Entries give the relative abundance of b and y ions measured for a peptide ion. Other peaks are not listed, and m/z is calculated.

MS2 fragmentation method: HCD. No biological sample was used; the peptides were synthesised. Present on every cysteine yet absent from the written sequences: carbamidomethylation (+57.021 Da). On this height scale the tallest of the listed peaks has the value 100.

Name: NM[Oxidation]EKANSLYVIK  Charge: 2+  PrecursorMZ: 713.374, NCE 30
147.113;72 [y1]
260.197;100 [y2]
262.086;69 [b2]
359.265;34 [y3]
391.128;27 [b3]
452.713;24 [b8^2]
518.313;7 [y9^2]
519.223;5 [b4]
522.329;25 [y4]
534.245;53 [b9^2]
583.779;9 [b10^2]
590.260;16 [b5]
635.413;7 [y5]
656.352;28 [y11^2]
722.445;8 [y6]
791.335;7 [b7]
836.488;41 [y7]
904.419;32 [b8]
907.525;85 [y8]
1035.620;47 [y9]
1067.483;39 [b9]
1164.662;48 [y10]
1166.551;33 [b10]
1279.635;9 [b11]

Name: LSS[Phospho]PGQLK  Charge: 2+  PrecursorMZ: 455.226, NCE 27
147.113;18 [y1]
201.123;23 [b2]
260.197;9 [y2]
271.668;16 [y5^2]
368.122;12 [b3]
388.255;5 [y3]
398.684;4 [y7^2]
445.277;14 [y4]
522.196;2 [b5]
542.330;100 [y5]
709.328;29 [y6]
796.360;57 [y7]

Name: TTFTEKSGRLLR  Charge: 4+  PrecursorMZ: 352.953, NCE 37
175.119;56 [y1]
203.103;26 [b2]
279.198;1 [y4^2]
288.203;10 [y2]
307.708;9 [y5^2]
351.224;49 [y6^2]
353.880;3 [y9^3]
401.287;15 [y3]
415.272;68 [y7^2]
479.793;47 [y8^2]
530.317;100 [y9^2]
603.851;11 [y10^2]
614.410;2 [y5]
701.442;6 [y6]
829.537;2 [y7]

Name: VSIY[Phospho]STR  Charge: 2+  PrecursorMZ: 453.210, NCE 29
175.119;4 [y1]
187.108;15 [b2]
276.167;3 [y2]
360.160;36 [y5^2]
363.199;12 [y3]
403.676;22 [y6^2]
606.228;82 [y4]
719.312;61 [y5]
806.344;100 [y6]

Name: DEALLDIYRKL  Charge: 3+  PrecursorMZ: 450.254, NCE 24
132.102;3 [y1]
245.077;31 [b2]
316.114;7 [b3]
346.726;7 [y5^2]
404.240;12 [y6^2]
416.298;1 [y3]
429.198;2 [b4]
460.782;34 [y7^2]
517.324;32 [y8^2]
552.842;100 [y9^2]
579.361;7 [y4]
617.364;4 [y10^2]
692.445;5 [y5]
807.472;11 [y6]
920.556;6 [y7]

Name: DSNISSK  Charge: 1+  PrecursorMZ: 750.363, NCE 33
147.113;15 [y1]
203.066;11 [b2]
234.145;28 [y2]
317.109;73 [b3]
321.177;100 [y3]
430.193;26 [b4]
434.261;25 [y4]
517.225;13 [b5]
548.304;9 [y5]
604.257;3 [b6]
635.336;18 [y6]